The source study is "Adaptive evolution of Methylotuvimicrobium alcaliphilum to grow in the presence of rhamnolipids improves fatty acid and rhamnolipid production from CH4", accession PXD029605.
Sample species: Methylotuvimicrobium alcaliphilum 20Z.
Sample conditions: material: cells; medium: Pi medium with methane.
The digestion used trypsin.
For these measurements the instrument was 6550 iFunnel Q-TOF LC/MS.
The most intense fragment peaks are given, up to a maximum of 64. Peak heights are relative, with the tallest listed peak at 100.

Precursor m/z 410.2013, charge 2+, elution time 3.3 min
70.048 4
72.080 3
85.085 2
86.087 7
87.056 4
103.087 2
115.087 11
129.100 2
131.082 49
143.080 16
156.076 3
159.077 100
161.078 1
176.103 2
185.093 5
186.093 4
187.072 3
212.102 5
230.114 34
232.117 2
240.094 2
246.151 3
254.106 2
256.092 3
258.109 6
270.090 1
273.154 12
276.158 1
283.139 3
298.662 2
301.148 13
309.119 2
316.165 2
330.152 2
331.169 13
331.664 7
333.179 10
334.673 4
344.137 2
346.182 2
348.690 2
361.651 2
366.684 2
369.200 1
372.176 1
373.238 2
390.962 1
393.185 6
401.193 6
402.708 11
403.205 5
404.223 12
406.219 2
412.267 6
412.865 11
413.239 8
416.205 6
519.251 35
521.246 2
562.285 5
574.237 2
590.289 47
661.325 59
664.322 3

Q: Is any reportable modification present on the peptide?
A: None.

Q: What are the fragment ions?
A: 404.223 is y4 | 519.251 is y5 | 590.289 is y6 | 661.325 is y7 | 331.169 is y7^2+ | 366.684 is y8^2+ | 159.077 is b2 | 230.114 is b3 | 301.148 is b4 | 574.237 is b7 | 316.165 is y3-NH3 | 212.102 is b3-H2O | 283.139 is b4-H2O | 131.082 is a2 | 273.154 is a4 | 401.193 is precursor-H2O^2+ | 115.087 is internal-AA-CO | 143.080 is internal-AA | 187.072 is internal-AD | 258.109 is internal-AAD

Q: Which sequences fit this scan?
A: SAAADASAR (99%)